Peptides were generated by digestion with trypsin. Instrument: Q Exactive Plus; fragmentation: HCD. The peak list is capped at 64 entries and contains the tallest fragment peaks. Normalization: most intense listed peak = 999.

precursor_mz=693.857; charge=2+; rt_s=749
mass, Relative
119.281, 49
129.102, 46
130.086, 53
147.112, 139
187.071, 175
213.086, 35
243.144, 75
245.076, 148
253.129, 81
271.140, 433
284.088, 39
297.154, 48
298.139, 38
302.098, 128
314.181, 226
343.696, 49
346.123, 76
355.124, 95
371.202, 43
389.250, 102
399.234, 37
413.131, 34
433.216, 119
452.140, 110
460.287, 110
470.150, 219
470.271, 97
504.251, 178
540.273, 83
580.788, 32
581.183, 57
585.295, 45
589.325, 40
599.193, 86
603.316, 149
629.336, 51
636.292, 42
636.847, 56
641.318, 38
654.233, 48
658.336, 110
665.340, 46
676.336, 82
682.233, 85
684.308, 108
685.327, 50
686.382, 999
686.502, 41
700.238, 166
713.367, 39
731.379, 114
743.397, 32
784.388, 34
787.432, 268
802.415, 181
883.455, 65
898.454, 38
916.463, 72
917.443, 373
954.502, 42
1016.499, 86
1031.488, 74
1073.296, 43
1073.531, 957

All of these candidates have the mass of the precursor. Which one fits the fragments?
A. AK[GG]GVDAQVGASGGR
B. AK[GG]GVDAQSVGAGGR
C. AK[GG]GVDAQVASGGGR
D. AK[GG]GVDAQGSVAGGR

Choice C (AK[GG]GVDAQVASGGGR). The b and y ion matches total 14 for A, 12 for B, 16 for C and 12 for D.

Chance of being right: 0.99
Explained peaks:
  297.154 b2-NH3
  314.181 b2
  371.202 b3
  399.234 int. K[GG]GV
  433.216 y5
  470.271 b4
  504.251 y6
  585.295 b5
  603.316 y7
  658.336 y13 2+
  713.367 y8-H2O
  731.379 y8
  784.388 b7
  802.415 y9
  883.455 b8
  917.443 y10
  954.502 b9
  1016.499 y11
  1073.531 y12